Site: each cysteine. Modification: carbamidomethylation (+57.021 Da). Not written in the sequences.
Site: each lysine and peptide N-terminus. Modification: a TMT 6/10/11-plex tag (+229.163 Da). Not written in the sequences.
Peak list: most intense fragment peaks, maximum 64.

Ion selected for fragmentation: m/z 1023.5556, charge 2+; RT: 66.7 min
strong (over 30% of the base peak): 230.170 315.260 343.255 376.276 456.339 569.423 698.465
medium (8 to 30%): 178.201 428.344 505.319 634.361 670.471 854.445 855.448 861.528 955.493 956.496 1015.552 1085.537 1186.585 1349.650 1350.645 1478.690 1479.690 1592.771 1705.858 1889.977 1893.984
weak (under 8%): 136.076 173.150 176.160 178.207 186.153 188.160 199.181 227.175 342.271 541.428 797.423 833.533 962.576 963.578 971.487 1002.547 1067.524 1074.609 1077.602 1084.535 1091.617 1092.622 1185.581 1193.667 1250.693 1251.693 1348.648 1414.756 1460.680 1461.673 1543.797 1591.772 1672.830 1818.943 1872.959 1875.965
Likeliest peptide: LLLEYTETGYEEK
Estimated confidence: 0.99
Precursor error: -0.4 ppm
Cleavages seen: 12 of 12
Source protein: Glutathione S-transferase Mu 6 (Gstm6, O35660)
Location: 19-31
Order not fixed by the main ion series: none
Fragment assignments:
| m/z | ion |
|---|---|
| 376.276 | y1 |
| 505.319 | y2 |
| 634.361 | y3 |
| 797.423 | y4 |
| 854.445 | y5 |
| 955.493 | y6 |
| 1084.535 | y7 |
| 1185.581 | y8 |
| 1348.648 | y9 |
| 343.255 | b1 |
| 456.339 | b2 |
| 569.423 | b3 |
| 698.465 | b4 |
| 861.528 | b5 |
| 962.576 | b6 |
| 1091.617 | b7 |
| 315.260 | a1 |
| 428.344 | a2 |
| 541.428 | a3 |
| 670.471 | a4 |
| 833.533 | a5 |
| 199.181 | LL-CO internal |
| 227.175 | LL internal |
| 136.076 | immonium Y |
| 230.170 | cleaved tag |
| 963.578 | b6 iso1 |

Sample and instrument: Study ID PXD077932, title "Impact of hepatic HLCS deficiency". The analysed material came from Mus musculus. Sample conditions: run type: fraction series; material: liver; genotype: Hlcs floxed; time: 24 h fasted; tmt mix: eGFP-injected control and iCre-injected Hlcs liver knockout; fraction: 5. Proteolysis was carried out with trypsin. MS/MS on Orbitrap Fusion Lumos, fragmentation by HCD.